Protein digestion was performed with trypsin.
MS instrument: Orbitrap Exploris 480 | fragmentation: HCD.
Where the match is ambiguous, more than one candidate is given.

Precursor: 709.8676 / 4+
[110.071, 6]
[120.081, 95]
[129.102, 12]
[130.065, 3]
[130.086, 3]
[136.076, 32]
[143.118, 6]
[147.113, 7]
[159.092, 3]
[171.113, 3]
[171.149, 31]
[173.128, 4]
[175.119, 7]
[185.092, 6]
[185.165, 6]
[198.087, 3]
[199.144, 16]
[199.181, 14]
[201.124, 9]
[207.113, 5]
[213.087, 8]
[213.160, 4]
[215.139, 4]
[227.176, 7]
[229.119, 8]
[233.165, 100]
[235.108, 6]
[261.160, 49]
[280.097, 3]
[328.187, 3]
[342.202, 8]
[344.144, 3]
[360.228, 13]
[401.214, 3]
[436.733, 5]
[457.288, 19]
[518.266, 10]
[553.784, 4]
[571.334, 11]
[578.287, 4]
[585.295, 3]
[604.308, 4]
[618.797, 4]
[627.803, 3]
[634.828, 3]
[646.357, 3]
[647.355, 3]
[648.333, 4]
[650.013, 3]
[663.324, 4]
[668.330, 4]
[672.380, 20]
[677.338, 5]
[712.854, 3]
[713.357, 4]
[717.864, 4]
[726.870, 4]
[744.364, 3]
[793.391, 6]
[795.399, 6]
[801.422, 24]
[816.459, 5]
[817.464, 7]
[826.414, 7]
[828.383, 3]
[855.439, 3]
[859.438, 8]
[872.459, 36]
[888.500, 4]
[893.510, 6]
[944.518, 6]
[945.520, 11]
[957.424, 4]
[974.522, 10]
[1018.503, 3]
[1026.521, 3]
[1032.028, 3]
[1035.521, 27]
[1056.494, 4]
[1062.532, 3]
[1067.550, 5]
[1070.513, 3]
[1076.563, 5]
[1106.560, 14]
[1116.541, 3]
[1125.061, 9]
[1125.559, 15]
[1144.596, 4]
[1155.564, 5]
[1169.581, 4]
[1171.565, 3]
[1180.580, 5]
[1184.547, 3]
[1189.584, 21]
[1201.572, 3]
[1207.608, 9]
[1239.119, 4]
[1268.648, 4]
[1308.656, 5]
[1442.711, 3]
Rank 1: FIVVEDADLRQELTTAYAETNPGRK
Reliability: 0.99
Modifications: none; Intensity explained: 75%; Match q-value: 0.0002
What each peak is: a2 (233.17), imm F (120.08), b2 (261.16), y8 (872.46), imm Y (136.08), internal-VV-CO (171.15), y9 (1035.52), y7 (801.42), y21++ (1189.58), y6 (672.38), y4 (457.29), internal-VV (199.14), y20++ M+1 (1125.56), y10 (1106.56), b3 (360.23), y1-H2O (129.10), y5 (571.33), y9++ (518.27), y17++ (974.52), internal-VE-CO (201.12), y20++ (1125.06), y11 (1207.61), y23+++ (859.44), internal-VE (229.12), y22+++ (826.41), y1 (147.11), internal-IV-CO (185.17), internal-AY (235.11), y21+++ (793.39), y12 (1308.66), internal-AY-CO (207.11), y21-H2O++ (1180.58), y8++ (436.73), y19++ (1067.55), internal-IV (213.16), b22++ (1239.12), internal-LT (215.14), y11++ (604.31), y10++ (553.78), y1-NH3 (130.09), y8-NH3 (855.44), internal-VED (344.14), y18++ (1032.03), y20-NH3++ (1116.54), internal-VVE (328.19), y17+++ (650.01), y7++ (401.21)